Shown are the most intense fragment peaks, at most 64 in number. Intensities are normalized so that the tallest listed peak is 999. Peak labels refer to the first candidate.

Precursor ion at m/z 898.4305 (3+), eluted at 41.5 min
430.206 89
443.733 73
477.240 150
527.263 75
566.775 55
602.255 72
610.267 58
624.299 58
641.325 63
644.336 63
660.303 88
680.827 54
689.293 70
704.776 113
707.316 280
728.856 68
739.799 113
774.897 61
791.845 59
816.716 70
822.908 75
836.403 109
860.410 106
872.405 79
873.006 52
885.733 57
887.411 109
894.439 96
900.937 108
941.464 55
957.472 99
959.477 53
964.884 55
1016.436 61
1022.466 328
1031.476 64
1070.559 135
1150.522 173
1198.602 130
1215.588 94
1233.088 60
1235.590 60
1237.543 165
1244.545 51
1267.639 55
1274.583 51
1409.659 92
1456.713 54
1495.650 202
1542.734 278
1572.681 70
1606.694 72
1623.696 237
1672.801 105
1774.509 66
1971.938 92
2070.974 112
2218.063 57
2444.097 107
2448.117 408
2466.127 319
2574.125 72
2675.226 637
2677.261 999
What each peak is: 430.206 b3; 527.263 b9-NH3²⁺; 610.267 y11-H2O²⁺; 689.293 y6-H2O; 707.316 y6; 728.856 b13²⁺; 739.799 y14-NH3²⁺; 836.403 b15²⁺; 900.937 b16²⁺; 957.472 b8; 1022.466 y9; 1070.559 b9; 1150.522 y10; 1198.602 b10; 1237.543 y11; 1267.639 b11-H2O; 1456.713 b13; 1495.650 y14; 1606.694 y15-NH3; 1623.696 y15; 2070.974 b19-NH3; 2448.117 y22-H2O; 2466.127 y22
Proposed sequence: VQW[Oxidation]KVDNALQSGNSQESVTEQDSK 40%
Precursor neutral mass: 2692.270 Da

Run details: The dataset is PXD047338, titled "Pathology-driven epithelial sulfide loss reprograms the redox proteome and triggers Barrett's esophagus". Sample origin: Homo sapiens. Biopsies lysed in HEN buffer with NBF-Cl; persulfidated proteins enriched (dimedone-based switch) or total proteome after methanol/chloroform precipitation; trypsin digestion, HLB desalting; nanoLC C18 gradient, timsTOF Pro 2 PASEF DDA; PEAKS Online. Experimental condition: material: esophageal biopsy. Digestion was done with trypsin. The spectra were recorded on timsTOF Pro 2.